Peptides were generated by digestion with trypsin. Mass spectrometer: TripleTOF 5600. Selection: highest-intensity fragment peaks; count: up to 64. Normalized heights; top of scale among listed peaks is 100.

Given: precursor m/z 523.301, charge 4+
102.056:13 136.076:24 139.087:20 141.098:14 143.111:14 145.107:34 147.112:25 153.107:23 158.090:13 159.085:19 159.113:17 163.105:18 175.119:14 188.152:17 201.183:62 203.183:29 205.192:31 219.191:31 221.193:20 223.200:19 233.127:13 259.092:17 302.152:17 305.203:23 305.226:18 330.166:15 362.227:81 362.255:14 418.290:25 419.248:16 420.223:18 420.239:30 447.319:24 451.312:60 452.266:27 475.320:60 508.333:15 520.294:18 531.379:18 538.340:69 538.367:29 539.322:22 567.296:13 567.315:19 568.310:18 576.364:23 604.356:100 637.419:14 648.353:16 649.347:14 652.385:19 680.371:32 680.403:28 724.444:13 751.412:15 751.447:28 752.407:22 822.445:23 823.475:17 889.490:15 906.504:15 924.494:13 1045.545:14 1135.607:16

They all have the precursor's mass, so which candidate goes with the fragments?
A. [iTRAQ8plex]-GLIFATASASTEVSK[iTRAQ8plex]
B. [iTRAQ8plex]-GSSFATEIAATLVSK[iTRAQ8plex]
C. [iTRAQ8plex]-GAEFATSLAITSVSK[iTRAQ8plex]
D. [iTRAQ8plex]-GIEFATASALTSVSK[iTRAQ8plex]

D: [iTRAQ8plex]-GIEFATASALTSVSK[iTRAQ8plex]. Count the b and y ions that match: 5 for A, 4 for B, 5 for C and 7 for D.

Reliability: very high
Explained peaks:
| m/z | ion |
|---|---|
| 362.227 | b1+ |
| 447.319 | a2+ |
| 451.312 | y1+ |
| 475.320 | b2+ |
| 538.340 | y2+ |
| 576.364 | a3+ |
| 604.356 | b3+ |
| 637.419 | y3+ |
| 724.444 | y4+ |
| 751.412 | b4+ |
| 822.445 | b5+ |